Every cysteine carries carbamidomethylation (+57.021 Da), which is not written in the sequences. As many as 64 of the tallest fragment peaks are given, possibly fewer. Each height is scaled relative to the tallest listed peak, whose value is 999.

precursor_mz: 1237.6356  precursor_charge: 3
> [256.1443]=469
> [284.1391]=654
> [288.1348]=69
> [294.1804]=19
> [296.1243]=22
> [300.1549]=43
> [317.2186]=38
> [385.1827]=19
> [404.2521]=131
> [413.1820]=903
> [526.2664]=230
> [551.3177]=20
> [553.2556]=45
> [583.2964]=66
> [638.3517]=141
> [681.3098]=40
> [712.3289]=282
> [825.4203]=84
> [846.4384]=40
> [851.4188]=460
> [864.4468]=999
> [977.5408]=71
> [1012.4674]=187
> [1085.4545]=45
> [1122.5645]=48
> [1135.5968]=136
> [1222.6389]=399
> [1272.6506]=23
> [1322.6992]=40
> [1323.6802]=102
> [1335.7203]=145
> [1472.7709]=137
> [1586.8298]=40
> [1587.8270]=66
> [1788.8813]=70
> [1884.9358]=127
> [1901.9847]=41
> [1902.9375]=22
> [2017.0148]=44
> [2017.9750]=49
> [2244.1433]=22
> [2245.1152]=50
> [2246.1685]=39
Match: EIPWELGEITSLVNLDLSDNHISGTIPESFSGLK
Match probability: 98%
Modified residues: none
Molecular formula: C166H260N40O56
Matched intensity: 88%
Precursor neutral mass: 3709.885 Da
Residues whose order the peaks leave open: E1-W4, E5-G7, E8-I9, T10-V13, N14-L15, G24-T25, P27-E28, G32-K34
Annotation:
317.22	y3 +GLK
404.25	y4 +S
551.32	y5 +F
638.35	y6 +S
864.45	y8 +PE
977.54	y9 +I
1135.60	y11 +GT
1222.64	y12 +S
1335.72	y13 +I
1472.77	y14 +H
1586.83	y15 +N
851.42	y16^2 +D
1788.88	y17 +S
1901.98	y18 +L
2017.01	y19 +D
2244.14	y21 +NL
1122.56	y21^2
1322.70	y25^2
526.27	b4
825.42	b7 +ELG
846.44	y8-H2O
1884.94	y18-NH3
256.14	int. PW-CO
284.14	int. PW
300.15	int. ELG
413.18	int. PWE
712.33	int. PWELGE
1587.83	y15 isotope

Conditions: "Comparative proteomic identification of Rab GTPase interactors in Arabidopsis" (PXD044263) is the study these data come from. organism=Arabidopsis thaliana. Conditions of this sample: strain: Col-0; material: roots; treatment: naphthyl acetic acid; dose: 5 µM; time: 3 days after treatment (17 days growth); medium: 0.3x Murashige and Skoog, 1% sucrose, liquid; extract: anti-GFP co-immunoprecipitation of crosslinked microsomes. Proteins were digested with trypsin. MS/MS acquired on Q Exactive.